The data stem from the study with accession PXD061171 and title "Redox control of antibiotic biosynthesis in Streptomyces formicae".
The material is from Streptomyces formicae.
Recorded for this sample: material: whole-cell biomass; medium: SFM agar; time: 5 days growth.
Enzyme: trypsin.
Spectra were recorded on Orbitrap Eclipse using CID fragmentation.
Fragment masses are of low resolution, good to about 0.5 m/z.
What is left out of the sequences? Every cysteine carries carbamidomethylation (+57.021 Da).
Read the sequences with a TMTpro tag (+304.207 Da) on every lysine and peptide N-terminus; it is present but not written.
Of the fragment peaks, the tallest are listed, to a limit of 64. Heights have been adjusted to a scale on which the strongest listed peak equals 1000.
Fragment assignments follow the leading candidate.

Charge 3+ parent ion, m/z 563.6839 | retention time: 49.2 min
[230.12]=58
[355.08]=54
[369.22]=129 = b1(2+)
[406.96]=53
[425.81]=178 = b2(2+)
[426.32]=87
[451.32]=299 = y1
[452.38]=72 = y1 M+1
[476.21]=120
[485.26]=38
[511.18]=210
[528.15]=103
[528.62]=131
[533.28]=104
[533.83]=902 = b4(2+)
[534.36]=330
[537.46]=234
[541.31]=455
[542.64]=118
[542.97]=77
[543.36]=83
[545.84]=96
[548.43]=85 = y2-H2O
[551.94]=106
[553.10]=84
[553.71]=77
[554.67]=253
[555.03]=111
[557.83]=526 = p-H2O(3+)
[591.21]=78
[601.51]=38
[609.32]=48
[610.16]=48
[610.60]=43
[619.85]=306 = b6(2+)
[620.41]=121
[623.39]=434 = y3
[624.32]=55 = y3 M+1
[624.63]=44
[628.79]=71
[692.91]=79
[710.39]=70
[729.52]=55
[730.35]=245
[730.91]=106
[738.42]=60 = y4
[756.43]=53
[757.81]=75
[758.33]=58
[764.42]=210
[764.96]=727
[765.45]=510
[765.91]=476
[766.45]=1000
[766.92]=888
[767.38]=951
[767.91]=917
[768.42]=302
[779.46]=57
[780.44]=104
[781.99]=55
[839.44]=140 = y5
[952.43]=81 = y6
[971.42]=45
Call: KITDGDK (almost certain, 99%)
Modified residues: only the fixed ones | Formula: C56[13C]21H132N12[15N]6O22 | Precursor mass error: +0.5 ppm | Bond coverage: 5 of 6 | Source protein: DNA-directed RNA polymerase subunit beta (rpoB, A0A291QE99) | Protein positions: 864-870 | Protein's organism: Streptomyces formicae | Precursor neutral mass: 1688.030 Da